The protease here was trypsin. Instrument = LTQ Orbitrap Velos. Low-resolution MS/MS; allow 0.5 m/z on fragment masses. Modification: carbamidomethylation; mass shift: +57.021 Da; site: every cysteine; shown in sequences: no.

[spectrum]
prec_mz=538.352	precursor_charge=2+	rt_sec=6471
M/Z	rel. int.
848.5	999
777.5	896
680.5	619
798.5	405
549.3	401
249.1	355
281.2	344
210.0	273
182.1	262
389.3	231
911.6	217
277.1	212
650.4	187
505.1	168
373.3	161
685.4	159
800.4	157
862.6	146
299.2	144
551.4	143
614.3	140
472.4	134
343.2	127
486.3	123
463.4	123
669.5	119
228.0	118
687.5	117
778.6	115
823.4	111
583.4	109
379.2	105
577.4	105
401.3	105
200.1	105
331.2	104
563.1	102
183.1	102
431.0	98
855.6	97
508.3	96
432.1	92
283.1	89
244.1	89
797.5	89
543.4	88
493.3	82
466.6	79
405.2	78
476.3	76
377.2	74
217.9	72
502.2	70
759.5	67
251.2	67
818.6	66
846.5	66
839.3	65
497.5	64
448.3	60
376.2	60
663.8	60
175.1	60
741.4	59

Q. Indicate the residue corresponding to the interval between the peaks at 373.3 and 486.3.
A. That is a gap of 113.0, so it matches leucine or isoleucine (L/I) (residue mass 113.1).

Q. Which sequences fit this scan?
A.
1. QVAPPPILIK (99%)

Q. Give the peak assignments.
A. 373.3 (y3), 486.3 (y4), 583.4 (y5), 680.5 (y6), 777.5 (y7), 389.3 (y7++), 848.5 (y8), 228.0 (b2), 299.2 (b3), 493.3 (b5), 759.5 (y7-H2O), 210.0 (b2-H2O), 281.2 (b3-H2O), 379.2 (b4-NH3), 476.3 (b5-NH3), 685.4 (b7-H2O), 798.5 (b8-H2O), 911.6 (b9-H2O), 200.1 (a2), 778.6 (y7 isotope)

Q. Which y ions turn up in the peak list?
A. y3, y4, y5, y6, y7 and y8.

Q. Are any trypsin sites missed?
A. It has none.